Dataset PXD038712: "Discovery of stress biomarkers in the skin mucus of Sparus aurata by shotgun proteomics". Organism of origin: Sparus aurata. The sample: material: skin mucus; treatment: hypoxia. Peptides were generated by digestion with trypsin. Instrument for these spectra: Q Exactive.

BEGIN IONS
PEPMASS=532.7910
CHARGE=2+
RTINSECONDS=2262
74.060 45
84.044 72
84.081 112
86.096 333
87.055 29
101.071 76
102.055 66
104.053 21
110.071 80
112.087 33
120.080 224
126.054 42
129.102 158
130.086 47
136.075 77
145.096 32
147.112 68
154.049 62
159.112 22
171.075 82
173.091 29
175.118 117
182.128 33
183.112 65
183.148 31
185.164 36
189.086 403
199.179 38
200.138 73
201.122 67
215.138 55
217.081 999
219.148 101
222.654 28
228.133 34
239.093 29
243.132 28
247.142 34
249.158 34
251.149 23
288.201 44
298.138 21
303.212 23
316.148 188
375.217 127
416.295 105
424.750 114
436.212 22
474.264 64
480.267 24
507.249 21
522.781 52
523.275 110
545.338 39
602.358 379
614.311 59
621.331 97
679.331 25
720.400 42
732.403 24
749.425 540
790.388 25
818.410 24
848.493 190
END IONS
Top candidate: SEVFGELRK (99%)
Modifications: none | Molecular formula: C47H77N13O15 | Share of listed intensity explained: 72% | Bond coverage: 7 of 8 | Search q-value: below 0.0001 | Protein match: Glucose-6-phosphate 1-dehydrogenase (G6PD, A0A671W2T6) | Residues: 35-43 | Taxon: Sparus aurata
Labelled peaks:
  147.112 y1
  303.212 y2
  416.295 y3
  545.338 y4
  602.358 y5
  749.425 y6
  375.217 y6++
  848.493 y7
  424.750 y7++
  217.081 b2
  316.148 b3
  129.102 y1-H2O
  130.086 y1-NH3
  732.403 y6-NH3
  480.267 y8-H2O++
  298.138 b3-H2O
  189.086 a2
  215.138 internal-EL-CO
  219.148 internal-VF-CO
  243.132 internal-EL
  247.142 internal-VF
  84.044 imm(E-H2O)
  84.081 imm(K-NH3)
  86.096 imm(L/I)
  102.055 imm(E)
  112.087 imm(R-NH3)
  120.080 imm(F)